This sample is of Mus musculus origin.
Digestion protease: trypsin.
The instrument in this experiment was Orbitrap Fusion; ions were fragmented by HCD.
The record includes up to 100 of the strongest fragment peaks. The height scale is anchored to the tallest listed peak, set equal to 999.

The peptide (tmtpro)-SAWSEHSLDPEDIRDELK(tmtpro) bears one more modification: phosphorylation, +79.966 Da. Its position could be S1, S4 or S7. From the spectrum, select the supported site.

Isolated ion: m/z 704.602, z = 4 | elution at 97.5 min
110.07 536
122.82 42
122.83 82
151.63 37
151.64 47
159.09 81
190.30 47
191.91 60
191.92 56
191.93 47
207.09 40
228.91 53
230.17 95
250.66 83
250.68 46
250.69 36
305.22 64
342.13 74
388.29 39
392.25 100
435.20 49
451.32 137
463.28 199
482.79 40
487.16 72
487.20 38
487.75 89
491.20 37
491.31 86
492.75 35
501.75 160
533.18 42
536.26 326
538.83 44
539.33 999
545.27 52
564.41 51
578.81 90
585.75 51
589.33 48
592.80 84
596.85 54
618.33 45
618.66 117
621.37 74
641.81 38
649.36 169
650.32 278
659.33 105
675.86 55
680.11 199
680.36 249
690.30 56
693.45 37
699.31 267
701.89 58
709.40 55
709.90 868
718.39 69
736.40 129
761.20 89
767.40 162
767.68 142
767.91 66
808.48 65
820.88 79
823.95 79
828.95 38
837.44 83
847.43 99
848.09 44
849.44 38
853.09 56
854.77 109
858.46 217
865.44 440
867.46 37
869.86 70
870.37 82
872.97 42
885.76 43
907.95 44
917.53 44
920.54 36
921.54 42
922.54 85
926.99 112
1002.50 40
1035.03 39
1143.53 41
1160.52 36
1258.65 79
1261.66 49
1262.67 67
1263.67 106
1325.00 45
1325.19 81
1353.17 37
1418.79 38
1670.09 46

Placement on S7 fits b6 2+ at 501.75, b4 at 736.40 and b5 at 865.44; placement on S4 does not. Fits S7, not S1: b2 at 463.28, b3 at 649.36 and b5 at 865.44. S7 is the modified position, so the peptide reads (tmtpro)-SAWSEHS(ph)LDPEDIRDELK(tmtpro).

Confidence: high
Assigned peaks: 110.07 Imm-H, 159.09 Imm-W, 305.22 tag ion, 342.13 internal DPE, 392.25 b1, 451.32 y1, 463.28 b2, 482.79 y5 2+, 492.75 b6-H2O 2+, 501.75 b6 2+, 533.18 internal HS(ph)LD, 536.26 b7-H3PO4 2+, 539.33 y6 2+, 564.41 y2, 592.80 b8-H3PO4 2+, 596.85 y7 2+, 621.37 a3, 649.36 b3, 650.32 b9-H3PO4 2+, 680.11 precursor-H3PO4 4+, 680.36 precursor-H3PO4 4+ 13C, 690.30 b9-H2O 2+, 693.45 y3, 699.31 b9 2+, 709.90 y9 2+, 718.39 b4-H2O, 736.40 b4, 767.40 y10 2+, 808.48 y4, 820.88 b12-H3PO4 2+, 823.95 y11 2+, 837.44 a5, 847.43 b5-H2O, 858.46 y12-H3PO4 2+, 865.44 b5, 869.86 b12 2+, 870.37 b12 2+ 13C, 926.99 y13-H3PO4 2+, 1002.50 b6, 1035.03 y15-H3PO4 2+, 1418.79 y9